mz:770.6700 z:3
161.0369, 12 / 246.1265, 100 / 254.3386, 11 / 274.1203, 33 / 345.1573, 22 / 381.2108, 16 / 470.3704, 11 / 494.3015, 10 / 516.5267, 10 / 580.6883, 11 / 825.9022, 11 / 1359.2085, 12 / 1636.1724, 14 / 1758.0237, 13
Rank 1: C[Carbamidomethyl]LAC[Carbamidomethyl]QTC[Carbamidomethyl]SM[Oxidation]ADKSTWLFSK (60%); alternatively anything else (40%)
Observed mass: 2308.988 Da
Marked peaks: 381.2108 y3; 494.3015 y4; 274.1203 b2; 345.1573 b3; 246.1265 a2

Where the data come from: Source organism: Nitrospira moscoviensis. Conditions of this sample: run type: fraction series; strain: M-1; genome: NZ_CP011801.1; material: cells; medium: NOB mineral salts medium with nitrite; setting: membrane bioreactor, steady state; extract: soluble protein fraction, high pH reversed-phase fractionated; fraction: high pH fraction 7. Digest: trypsin. These spectra were measured on Q Exactive.